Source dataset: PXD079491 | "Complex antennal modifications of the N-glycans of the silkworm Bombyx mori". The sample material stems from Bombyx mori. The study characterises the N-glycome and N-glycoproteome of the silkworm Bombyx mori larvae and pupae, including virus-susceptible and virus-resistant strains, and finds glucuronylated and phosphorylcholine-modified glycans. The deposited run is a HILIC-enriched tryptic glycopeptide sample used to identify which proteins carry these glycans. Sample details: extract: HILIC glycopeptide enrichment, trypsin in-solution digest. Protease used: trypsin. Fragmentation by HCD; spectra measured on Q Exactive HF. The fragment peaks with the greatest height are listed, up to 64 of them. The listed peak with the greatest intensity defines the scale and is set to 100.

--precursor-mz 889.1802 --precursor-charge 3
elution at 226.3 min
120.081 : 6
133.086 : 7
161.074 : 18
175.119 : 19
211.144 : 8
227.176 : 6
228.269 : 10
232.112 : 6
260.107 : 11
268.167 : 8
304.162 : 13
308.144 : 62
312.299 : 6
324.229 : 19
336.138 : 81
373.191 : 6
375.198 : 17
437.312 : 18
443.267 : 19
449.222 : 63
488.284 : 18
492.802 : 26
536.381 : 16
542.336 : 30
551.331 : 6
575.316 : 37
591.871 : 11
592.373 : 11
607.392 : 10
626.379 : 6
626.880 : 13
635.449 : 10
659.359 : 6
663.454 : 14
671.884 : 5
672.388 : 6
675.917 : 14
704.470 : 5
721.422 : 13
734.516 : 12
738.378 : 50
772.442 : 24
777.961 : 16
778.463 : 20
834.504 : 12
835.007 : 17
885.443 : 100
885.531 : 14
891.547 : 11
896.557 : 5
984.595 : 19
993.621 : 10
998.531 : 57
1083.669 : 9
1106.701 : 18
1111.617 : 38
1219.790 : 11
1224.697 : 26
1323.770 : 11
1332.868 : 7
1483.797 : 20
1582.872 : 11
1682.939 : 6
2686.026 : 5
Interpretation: M[+57.0215]FIPIILVVVC[+57.0215]VLLLFYSIAER 45%; [+57.0215]-MFIPIILVVVC[+57.0215]VLLLFYSIAER 10%
These differ only in where the modification sits.
Precursor neutral mass: 2664.519 Da
Labelled peaks for the leading candidate:
120.081	imm. F
161.074	a1
175.119	y1
211.144	int. IP
227.176	int. II
232.112	int. VC[+57.0215]-28
260.107	int. VC[+57.0215]
304.162	y2
308.144	a2
324.229	int. IPI
336.138	b2
373.191	int. C[+57.0215]VL
375.198	y3
437.312	int. IPII
449.222	b3
488.284	y4
536.381	int. PIILV
575.316	y5
635.449	int. PIILVV
659.359	b5
738.378	y6
772.442	b6
885.443	y7
885.531	b7
984.595	b8
998.531	y8
1083.669	b9
1111.617	y9
1224.697	y10
1323.770	y11
1483.797	y12
1582.872	y13